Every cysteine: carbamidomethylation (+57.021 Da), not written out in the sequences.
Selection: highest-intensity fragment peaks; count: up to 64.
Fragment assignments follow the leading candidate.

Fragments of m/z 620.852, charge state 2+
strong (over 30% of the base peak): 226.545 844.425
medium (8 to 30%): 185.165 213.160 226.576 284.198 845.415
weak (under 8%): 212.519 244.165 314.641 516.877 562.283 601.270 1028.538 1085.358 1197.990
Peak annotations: 244.165 is y2 | 844.425 is y8 | 1028.538 is y10 | 213.160 is b2 | 284.198 is b3 | 185.165 is a2 | 601.270 is internal-PSVMGE
Peptide: VIAIPSVMGEPK 0.90
Molecular formula: C56H97N13O16S | Matched intensity: 41% | Cleavages seen: 4 of 11 | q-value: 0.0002 | Organism: Fervidobacterium gondwanense | Precursor neutral mass: 1239.689 Da | Order not shown by the fragments: V1-I2, P5-E10, P11-K12

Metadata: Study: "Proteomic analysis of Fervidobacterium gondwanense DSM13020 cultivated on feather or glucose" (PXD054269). Sample source (organism): Fervidobacterium gondwanense DSM 13020. Experimental condition: strain: DSM 13020; genome: CP126501. The digestion used trypsin. The peptides were measured on Orbitrap Exploris 480.